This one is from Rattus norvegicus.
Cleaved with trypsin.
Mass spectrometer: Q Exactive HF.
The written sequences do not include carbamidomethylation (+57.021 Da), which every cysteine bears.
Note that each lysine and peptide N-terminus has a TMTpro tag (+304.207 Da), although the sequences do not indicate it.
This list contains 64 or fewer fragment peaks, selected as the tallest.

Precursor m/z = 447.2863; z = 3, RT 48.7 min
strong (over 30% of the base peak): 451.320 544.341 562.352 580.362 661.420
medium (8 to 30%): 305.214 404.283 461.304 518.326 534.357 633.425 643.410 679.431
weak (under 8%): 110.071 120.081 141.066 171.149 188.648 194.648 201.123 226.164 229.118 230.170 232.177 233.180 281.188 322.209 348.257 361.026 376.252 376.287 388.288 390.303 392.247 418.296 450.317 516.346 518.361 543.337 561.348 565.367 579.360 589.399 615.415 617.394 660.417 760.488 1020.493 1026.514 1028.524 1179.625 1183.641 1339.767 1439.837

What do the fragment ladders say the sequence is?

For precursor m/z 447.2863 and charge 3+: neutral mass 1338.837 Da.

y ions read from the C-terminal end; the starting point is water plus a proton (19.018):
y1 451.320: +432.302 = K(+304.21)
y2 580.362: +129.042 = E
y3 679.431: +99.069 = V
Last y ion to MH+: 660.41 = a gap, left open

The b series is read from the N-terminus and starts from a proton (1.007):
b1 404.283: +403.276 = V with the terminal +304.21
b2 461.304: +57.021 = G
b3 562.352: +101.048 = T
b4 661.420: +99.068 = V
b5 760.488: +99.068 = V
The gap from the last b ion to the whole peptide (MH+, less water) is 561.35, which corresponds to perhaps E + K(+304.21) (order unknown)

Record: peptide VGTVVEK, matched; mass 1338.837 Da, calculated.

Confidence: confident, 99%
Labelled peaks: 451.32 [y1], 226.16 [y1^2], 580.36 [y2], 679.43 [y3], 404.28 [b1], 461.30 [b2], 562.35 [b3], 661.42 [b4], 760.49 [b5], 544.34 [b3-H2O], 643.41 [b4-H2O], 376.29 [a1], 534.36 [a3], 633.43 [a4], 201.12 [internal-TV], 229.12 [internal-VE], 305.21 [whole tag]